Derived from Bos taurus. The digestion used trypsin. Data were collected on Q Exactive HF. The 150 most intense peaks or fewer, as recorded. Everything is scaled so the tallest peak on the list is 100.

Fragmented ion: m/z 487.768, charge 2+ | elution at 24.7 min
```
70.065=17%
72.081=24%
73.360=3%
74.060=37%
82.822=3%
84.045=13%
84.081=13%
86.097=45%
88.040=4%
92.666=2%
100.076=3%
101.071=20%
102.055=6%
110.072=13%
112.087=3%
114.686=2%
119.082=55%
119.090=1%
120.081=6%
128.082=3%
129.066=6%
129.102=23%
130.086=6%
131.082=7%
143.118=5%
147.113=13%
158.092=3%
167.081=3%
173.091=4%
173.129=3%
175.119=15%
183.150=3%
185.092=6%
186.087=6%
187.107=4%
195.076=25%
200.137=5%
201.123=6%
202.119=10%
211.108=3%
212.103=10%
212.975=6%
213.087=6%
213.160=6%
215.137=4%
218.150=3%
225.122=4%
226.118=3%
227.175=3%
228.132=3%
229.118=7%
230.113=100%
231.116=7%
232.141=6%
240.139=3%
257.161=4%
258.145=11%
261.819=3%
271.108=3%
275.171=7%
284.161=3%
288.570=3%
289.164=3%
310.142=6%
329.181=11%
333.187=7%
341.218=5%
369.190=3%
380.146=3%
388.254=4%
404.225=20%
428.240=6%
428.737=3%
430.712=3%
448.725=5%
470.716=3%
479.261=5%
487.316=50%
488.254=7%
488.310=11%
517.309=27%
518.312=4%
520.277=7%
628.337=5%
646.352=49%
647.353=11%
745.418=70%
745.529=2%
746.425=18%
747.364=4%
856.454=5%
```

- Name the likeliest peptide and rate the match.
  1) TQVELATGR (confidence 99%)

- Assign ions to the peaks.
  m/z 72.081: imm(V)
m/z 74.060: a1
m/z 84.045: imm(E-H2O)
m/z 86.097: imm(L/I)
m/z 101.071: imm(Q)
m/z 102.055: imm(E)
m/z 112.087: imm(R-NH3)
m/z 158.092: y1-NH3
m/z 173.091: internal AT
m/z 175.119: y1
m/z 200.137: internal QV-CO
m/z 201.123: internal VE-CO
m/z 202.119: a2
m/z 211.108: internal VE-H2O
m/z 212.103: b2-H2O
m/z 213.087: b2-NH3
m/z 228.132: internal QV
m/z 229.118: internal VE
m/z 230.113: b2
m/z 231.116: b2 M+1
m/z 232.141: y2
m/z 329.181: b3
m/z 333.187: y3
m/z 404.225: y4
m/z 428.240: y8-H2O++
m/z 428.737: y8-H2O++ M+1
m/z 517.309: y5
m/z 518.312: y5 M+1
m/z 628.337: y6-H2O
m/z 646.352: y6
m/z 647.353: y6 M+1
m/z 745.418: y7
m/z 746.425: y7 M+1
m/z 856.454: y8-NH3

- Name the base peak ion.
  Ion b2 is the peak at m/z 230.113: the first 2 residues (TQ), charge 1+.

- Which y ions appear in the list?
  y1, y2, y3, y4, y5, y6 and y7.

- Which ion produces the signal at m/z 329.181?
  Ion b3 is the peak at m/z 329.181: the first 3 residues (TQV), charge 1+.